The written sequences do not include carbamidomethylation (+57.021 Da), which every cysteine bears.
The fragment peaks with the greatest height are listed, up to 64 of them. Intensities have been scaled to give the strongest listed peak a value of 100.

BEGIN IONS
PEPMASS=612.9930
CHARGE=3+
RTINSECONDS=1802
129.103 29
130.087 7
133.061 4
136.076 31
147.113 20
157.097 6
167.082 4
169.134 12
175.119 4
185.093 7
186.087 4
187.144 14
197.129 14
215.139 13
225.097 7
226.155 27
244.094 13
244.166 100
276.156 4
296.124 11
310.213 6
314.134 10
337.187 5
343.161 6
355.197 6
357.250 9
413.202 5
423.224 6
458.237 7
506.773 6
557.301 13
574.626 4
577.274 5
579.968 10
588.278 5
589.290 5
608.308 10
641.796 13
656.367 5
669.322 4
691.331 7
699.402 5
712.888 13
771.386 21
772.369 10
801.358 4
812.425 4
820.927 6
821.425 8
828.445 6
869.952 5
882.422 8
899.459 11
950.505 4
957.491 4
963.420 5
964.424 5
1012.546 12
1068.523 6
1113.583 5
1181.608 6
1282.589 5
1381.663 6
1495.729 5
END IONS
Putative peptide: VPSEPKELEENEVIPK
Confidence in the match: high, 99%
Elemental formula: C81H133N19O29
Calculated monoisotopic mass: 1835.9517 Da
Bond coverage: 10 of 15
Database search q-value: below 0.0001
Protein: Syndecan-4 (Sdc4, O35988)
Protein's organism: Mus musculus
Measured neutral mass: 1835.957 Da
Annotated peaks: 129.10 -> y1-H2O, 130.09 -> y1-NH3, 147.11 -> y1, 169.13 -> a2, 197.13 -> b2, 226.16 -> y2-H2O, 244.17 -> y2, 296.12 -> int(PSE-H2O), 310.21 -> int(VIP), 314.13 -> int(PSE), 337.19 -> int(EPK-H2O), 343.16 -> int(NEV), 355.20 -> int(EPK), 357.25 -> y3, 413.20 -> b4, 579.97 -> y15 3+, 691.33 -> b12 2+, 699.40 -> y6, 712.89 -> y12 2+, 812.43 -> y14-NH3 2+, 820.93 -> y14 2+, 821.43 -> y14 2+ M+1, 828.45 -> y7, 957.49 -> y8, 1181.61 -> y10-H2O, 1381.66 -> b12

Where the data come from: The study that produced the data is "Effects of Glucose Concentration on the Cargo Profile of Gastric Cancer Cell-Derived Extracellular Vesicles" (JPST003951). Sample source (organism): Mus musculus. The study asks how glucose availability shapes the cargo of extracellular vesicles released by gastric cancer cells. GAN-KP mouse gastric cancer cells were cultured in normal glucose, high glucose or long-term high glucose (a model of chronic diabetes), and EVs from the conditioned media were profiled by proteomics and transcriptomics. The sample: strain: GAN-KP gastric cancer cells; material: extracellular vesicles from conditioned medium. Proteolysis: trypsin. Instrument | Q Exactive.